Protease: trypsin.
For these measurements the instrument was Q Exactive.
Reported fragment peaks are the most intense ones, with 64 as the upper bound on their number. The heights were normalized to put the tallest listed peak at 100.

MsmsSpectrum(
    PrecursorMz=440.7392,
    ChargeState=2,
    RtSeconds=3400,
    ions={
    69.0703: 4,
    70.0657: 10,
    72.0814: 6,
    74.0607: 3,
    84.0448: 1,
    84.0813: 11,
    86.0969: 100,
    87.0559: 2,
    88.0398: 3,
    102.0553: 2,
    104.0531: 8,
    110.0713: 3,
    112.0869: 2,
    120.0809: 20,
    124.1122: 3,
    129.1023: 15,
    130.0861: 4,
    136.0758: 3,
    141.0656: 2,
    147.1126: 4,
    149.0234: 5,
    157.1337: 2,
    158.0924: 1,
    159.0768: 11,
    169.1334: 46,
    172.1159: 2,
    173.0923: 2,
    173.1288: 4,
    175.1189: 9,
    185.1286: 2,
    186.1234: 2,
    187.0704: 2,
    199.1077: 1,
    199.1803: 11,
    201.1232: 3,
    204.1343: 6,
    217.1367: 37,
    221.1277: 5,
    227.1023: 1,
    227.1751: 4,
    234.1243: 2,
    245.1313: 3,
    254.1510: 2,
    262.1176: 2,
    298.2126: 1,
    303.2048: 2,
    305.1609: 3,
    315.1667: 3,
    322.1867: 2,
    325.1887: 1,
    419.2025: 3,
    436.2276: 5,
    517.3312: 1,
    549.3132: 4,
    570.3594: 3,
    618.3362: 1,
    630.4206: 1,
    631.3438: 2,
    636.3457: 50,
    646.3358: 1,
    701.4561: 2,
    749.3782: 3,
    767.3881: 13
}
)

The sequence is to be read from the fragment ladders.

The precursor's neutral mass is 879.464 Da, given m/z 440.7392 and charge 2+.

y ladder (C-terminus first), start = water + proton (19.018):
y1 175.1189: +156.1011 = R
y2 322.1867: +147.0678 = F
y3 436.2276: +114.0409 = N
y4 549.3132: +113.0856 = L/I
y5 636.3457: +87.0325 = S
y6 767.3881: +131.0424 = M
Intact peptide (MH+) less the final y ion: 113.08 = L/I

This spectrum was matched to IMSLNFR, which has a computed mass of 879.464 Da. The steps do not tell L from I, so the letters chosen there are not shown by the ladders.

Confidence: high, 99%
Assignments: 86.10 [L/I immonium] | 87.06 [N immonium] | 104.05 [M immonium] | 112.09 [R-NH3 immonium] | 120.08 [F immonium] | 158.09 [y1-NH3] | 173.13 [int. SL-CO] | 175.12 [y1] | 201.12 [int. SL] | 217.14 [a2] | 234.12 [int. NF-CO] | 245.13 [b2] | 262.12 [int. NF] | 305.16 [y2-NH3] | 315.17 [int. SLN] | 322.19 [y2] | 419.20 [y3-NH3] | 436.23 [y3] | 549.31 [y4] | 618.34 [y5-H2O] | 636.35 [y5] | 749.38 [y6-H2O] | 767.39 [y6]